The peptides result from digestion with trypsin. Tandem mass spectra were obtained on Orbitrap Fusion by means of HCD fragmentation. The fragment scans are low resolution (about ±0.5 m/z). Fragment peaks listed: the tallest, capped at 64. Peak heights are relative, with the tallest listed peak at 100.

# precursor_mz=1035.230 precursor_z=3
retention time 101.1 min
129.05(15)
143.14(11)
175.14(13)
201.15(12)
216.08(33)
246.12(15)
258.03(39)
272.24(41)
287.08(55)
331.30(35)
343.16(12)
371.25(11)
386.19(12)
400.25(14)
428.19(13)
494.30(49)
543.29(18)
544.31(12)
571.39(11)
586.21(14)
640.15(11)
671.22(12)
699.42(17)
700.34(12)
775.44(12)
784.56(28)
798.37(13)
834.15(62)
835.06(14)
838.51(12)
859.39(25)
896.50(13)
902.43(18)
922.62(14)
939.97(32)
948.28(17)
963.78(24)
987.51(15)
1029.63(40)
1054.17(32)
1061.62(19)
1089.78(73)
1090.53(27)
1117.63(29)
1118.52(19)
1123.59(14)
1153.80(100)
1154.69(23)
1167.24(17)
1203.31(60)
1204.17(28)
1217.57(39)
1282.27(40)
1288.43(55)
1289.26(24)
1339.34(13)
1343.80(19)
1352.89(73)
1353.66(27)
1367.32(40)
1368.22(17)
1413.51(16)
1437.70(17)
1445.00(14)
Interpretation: SQAIEGLVKAN(-17.03)DIDVPAALIDSEIDVLRR
Probability correct: 70%
Measured neutral mass: 3102.668 Da
Interpreted peaks:
mz,ion
175.14,y1
216.08,b2
272.24,y4++
287.08,b3
331.30,y2
386.19,y6++
400.25,b4
494.30,y8++
543.29,y4
586.21,b6
699.42,b7
775.44,y14-H2O++
784.56,y14++
798.37,b8
834.15,y15++
859.39,y24+++
902.43,y25+++
939.97,y26+++
948.28,y17++
963.78,y27+++
987.51,y8
1029.63,parent-H2O+++
1054.17,y19++
1089.78,y20++
1153.80,y21++
1167.24,b23++
1203.31,y22++
1288.43,y24++
1343.80,y25-H2O++
1352.89,y25++
1437.70,b14
1445.00,y27++